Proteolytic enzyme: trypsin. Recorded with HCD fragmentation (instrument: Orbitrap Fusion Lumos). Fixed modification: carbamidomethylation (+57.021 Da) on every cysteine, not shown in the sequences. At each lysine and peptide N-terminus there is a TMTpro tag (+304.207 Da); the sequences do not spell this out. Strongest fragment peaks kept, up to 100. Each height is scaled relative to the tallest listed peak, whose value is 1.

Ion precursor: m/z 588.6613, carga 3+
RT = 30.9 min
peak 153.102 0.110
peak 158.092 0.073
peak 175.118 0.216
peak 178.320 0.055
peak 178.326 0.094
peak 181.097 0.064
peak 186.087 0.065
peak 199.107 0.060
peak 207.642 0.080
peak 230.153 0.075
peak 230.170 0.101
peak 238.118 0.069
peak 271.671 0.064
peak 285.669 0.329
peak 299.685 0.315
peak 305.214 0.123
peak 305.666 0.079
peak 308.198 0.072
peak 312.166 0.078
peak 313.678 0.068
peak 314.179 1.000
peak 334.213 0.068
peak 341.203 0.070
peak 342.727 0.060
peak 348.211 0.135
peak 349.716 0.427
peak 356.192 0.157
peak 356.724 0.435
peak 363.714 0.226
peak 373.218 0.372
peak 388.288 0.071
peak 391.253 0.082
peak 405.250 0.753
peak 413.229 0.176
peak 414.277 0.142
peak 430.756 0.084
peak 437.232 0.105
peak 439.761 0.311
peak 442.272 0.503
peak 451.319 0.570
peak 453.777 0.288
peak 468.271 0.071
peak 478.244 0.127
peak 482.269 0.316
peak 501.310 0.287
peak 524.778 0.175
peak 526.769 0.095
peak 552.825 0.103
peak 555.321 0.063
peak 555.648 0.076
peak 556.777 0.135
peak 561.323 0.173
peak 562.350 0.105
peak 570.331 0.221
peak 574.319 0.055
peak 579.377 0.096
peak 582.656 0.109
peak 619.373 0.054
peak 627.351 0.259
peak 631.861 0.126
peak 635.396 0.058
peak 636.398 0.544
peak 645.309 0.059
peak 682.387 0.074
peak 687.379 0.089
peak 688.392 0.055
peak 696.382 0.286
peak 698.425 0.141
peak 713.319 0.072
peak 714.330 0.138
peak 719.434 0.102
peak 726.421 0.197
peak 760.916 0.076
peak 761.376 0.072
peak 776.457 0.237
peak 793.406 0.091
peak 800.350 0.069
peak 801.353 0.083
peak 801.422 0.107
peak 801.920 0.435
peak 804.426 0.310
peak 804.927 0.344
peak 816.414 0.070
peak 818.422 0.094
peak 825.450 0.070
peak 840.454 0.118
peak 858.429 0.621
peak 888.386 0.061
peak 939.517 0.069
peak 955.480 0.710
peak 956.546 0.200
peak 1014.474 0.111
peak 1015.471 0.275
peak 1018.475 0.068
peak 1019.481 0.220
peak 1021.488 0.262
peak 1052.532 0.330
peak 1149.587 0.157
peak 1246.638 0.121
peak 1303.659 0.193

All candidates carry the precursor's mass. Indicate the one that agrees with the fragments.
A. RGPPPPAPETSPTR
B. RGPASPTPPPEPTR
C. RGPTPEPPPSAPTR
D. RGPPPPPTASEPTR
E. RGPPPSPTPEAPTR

D: RGPPPPPTASEPTR.

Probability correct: 99%
Ion assignments:
- b_5++, 405.250
- y_9, 955.480
- y_8, 858.429
- b_4++, 356.724
- y_3, 373.218
- y_10, 1052.532
- b_3-NH3++, 299.685
- b_6++, 453.777
- b_2-NH3, 501.310
- b_11++, 696.382
- y_1, 175.118
- y_13, 1303.659
- y_11, 1149.587
- y_3-NH3, 356.192
- b_4-NH3++, 348.211
- y_9++, 478.244
- b_10++, 631.861
- cleaved tag, 305.214
- y_12, 1246.638
- precursor-H2O+++, 582.656
- b_8++, 552.825
- y_10++, 526.769
- b_11-H2O++, 687.379
- y_1-NH3, 158.092
- y_7, 761.376
- b_3++, 308.198